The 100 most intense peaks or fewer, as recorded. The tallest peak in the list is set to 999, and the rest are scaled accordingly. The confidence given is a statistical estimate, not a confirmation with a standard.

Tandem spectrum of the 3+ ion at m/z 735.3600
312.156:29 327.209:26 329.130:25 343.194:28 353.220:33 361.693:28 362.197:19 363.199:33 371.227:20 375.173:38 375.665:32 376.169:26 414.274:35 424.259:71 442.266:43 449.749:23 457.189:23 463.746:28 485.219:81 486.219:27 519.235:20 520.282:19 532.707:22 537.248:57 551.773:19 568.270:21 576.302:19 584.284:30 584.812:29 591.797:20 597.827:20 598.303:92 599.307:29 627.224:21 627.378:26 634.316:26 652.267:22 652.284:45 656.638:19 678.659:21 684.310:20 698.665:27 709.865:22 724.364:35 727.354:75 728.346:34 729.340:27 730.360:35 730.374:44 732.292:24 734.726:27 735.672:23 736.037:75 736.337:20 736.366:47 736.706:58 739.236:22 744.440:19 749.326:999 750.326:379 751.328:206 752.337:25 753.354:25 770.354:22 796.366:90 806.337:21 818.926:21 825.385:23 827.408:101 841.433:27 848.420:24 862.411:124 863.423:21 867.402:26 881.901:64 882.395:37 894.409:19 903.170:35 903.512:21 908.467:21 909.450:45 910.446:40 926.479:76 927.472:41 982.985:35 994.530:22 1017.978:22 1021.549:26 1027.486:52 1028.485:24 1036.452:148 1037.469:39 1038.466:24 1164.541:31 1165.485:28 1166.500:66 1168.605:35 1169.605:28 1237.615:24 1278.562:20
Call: VVATAPGC(+71.04)GVIEC(+71.04)IPDC(+71.04)TSR, 99%
Modified residues: propionamide on C8, propionamide on C13 and propionamide on C17; Error: +6.6 ppm; Explained intensity: 59%; Neutral mass: 2203.058 Da; Residues whose order the peaks leave open: V1-T4, P6-G9, T18-R20
Fragment ions:
ion	m/z
int PGC(+71.04)	329.130
b4-H2O	353.220
y3	363.199
b4	371.227
y6²⁺	375.173
a5	414.274
b5-H2O	424.259
b5	442.266
int PGC(+71.04)GV	485.219
int PGC(+71.04)GV 13C	486.219
y4-H2O	519.235
y4	537.248
int PGC(+71.04)GVI	598.303
int PGC(+71.04)GVI 13C	599.307
y5	652.267
precursor-H2O³⁺	729.340
y6-NH3	732.292
y6	749.326
y6 13C	750.326
y6 13C2	751.328
y6 13C3	752.337
b9	827.408
y7	862.411
y15²⁺	881.901
y15²⁺ 13C	882.395
b10-H2O	908.467
b10	926.479
b11-H2O	1021.549
y8	1036.452
y9	1165.485
b12	1168.605
b12 13C	1169.605
y10	1278.562

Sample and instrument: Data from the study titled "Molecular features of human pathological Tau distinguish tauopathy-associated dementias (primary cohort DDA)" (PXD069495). In terms of species, the sample is from Homo sapiens. Sample conditions: material: cerebral cortex; clinical group: Alzheimer disease; extract: sarkosyl-insoluble fraction. Proteins were subjected to digestion with trypsin. For these measurements the instrument was timsTOF Pro.